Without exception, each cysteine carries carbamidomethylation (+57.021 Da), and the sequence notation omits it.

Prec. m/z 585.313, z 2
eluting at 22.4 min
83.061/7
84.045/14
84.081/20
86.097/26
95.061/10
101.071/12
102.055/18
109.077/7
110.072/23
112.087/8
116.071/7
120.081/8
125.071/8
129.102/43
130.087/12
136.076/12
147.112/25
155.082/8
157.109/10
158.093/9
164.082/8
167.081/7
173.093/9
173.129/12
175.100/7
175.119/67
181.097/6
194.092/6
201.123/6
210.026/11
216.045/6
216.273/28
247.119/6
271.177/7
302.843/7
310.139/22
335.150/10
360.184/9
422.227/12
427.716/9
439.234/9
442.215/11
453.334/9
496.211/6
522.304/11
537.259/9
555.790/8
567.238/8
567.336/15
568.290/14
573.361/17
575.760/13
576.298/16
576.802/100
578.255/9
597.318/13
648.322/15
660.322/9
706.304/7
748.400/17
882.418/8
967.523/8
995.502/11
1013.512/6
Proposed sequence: RGAHPEAYLR
Probability: 99%
Modifications: none
Elemental formula: C51H80N18O14
Calculated mass: 1168.6101 Da
Explained intensity: 43%
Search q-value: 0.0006
Protein: N-acetylglucosamine-6-phosphate deacetylase (Amdhd2, Q8JZV7)
Location: 152-161
Species: Mus musculus
Precursor neutral mass: 1168.611 Da
Order not shown by the fragments: G2-H4, P5-E6
Assigned peaks:
83.061/7 "n/a"
84.045/14 "immonium E-18"
84.081/20 "n/a"
86.097/26 "immonium L/I"
95.061/10 "n/a"
101.071/12 "n/a"
102.055/18 "immonium E"
109.077/7 "n/a"
110.072/23 "immonium H"
112.087/8 "immonium R-17"
116.071/7 "n/a"
120.081/8 "n/a"
125.071/8 "n/a"
129.102/43 "n/a"
130.087/12 "n/a"
136.076/12 "immonium Y"
147.112/25 "n/a"
155.082/8 "n/a"
157.109/10 "y1-18"
158.093/9 "y1-17"
164.082/8 "n/a"
167.081/7 "n/a"
173.093/9 "n/a"
173.129/12 "n/a"
175.100/7 "n/a"
175.119/67 "y1"
181.097/6 "n/a"
194.092/6 "n/a"
201.123/6 "n/a"
210.026/11 "n/a"
216.045/6 "n/a"
216.273/28 "n/a"
247.119/6 "n/a"
271.177/7 "y2-17"
302.843/7 "n/a"
310.139/22 "n/a"
335.150/10 "n/a"
360.184/9 "b7(2+)"
422.227/12 "b4"
427.716/9 "n/a"
439.234/9 "n/a"
442.215/11 "n/a"
453.334/9 "n/a"
496.211/6 "n/a"
522.304/11 "y4"
537.259/9 "n/a"
555.790/8 "n/a"
567.238/8 "n/a"
567.336/15 "n/a"
568.290/14 "n/a"
573.361/17 "n/a"
575.760/13 "n/a"
576.298/16 "n/a"
576.802/100 "prec-17(2+)"
578.255/9 "n/a"
597.318/13 "n/a"
648.322/15 "b6"
660.322/9 "n/a"
706.304/7 "n/a"
748.400/17 "y6"
882.418/8 "b8"
967.523/8 "n/a"
995.502/11 "b9"
1013.512/6 "y9"

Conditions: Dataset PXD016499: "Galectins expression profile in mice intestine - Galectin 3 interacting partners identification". The specimen is from Mus musculus. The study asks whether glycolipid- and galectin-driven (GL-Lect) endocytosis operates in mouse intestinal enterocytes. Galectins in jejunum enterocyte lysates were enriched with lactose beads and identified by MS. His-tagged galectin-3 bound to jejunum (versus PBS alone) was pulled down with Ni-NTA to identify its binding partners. Experimental condition: strain: C57BL/6; material: jejunum enterocytes. Peptides were produced with trypsin as the protease. Which fragmentation method? HCD.